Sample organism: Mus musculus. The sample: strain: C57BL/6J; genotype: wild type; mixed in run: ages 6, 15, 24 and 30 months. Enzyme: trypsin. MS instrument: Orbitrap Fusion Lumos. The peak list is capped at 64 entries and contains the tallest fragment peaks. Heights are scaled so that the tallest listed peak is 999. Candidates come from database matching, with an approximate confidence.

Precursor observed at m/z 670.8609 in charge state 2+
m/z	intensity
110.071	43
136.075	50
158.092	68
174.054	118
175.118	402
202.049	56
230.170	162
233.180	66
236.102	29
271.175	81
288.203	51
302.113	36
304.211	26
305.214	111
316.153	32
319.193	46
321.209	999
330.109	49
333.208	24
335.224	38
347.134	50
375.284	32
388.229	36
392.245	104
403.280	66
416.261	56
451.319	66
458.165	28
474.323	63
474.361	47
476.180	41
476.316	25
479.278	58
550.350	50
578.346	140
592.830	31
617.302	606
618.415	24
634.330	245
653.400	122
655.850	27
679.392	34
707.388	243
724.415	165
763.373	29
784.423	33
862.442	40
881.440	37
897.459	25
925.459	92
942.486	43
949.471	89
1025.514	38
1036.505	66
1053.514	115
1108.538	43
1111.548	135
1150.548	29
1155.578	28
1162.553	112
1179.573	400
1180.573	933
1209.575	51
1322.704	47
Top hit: (+304.21)-SSVEW(+31.99)QIR (90%)
Modifications: a TMTpro tag on the N-terminus and dioxidation on W5
Elemental formula: C52[13C]7H94N14[15N]2O19
Monoisotopic mass: 1339.7057 Da
Bonds covered: 7 of 7
Protein match: Argininosuccinate lyase (Asl, Q91YI0)
Measured neutral mass: 1339.707 Da
Assigned peaks:
m/z 158.092: y1-NH3
m/z 175.118: y1
m/z 271.175: y2-NH3
m/z 288.203: y2
m/z 305.214: whole tag
m/z 316.153: int SVE
m/z 392.245: b1
m/z 416.261: y3
m/z 458.165: int EW(+31.99)Q-H2O
m/z 476.180: int EW(+31.99)Q
m/z 479.278: b2
m/z 550.350: a3
m/z 578.346: b3
m/z 617.302: y4-NH3
m/z 634.330: y4
m/z 679.392: a4
m/z 707.388: b4
m/z 763.373: y5
m/z 862.442: y6
m/z 897.459: a5
m/z 925.459: b5
m/z 949.471: y7
m/z 1025.514: a6
m/z 1053.514: b6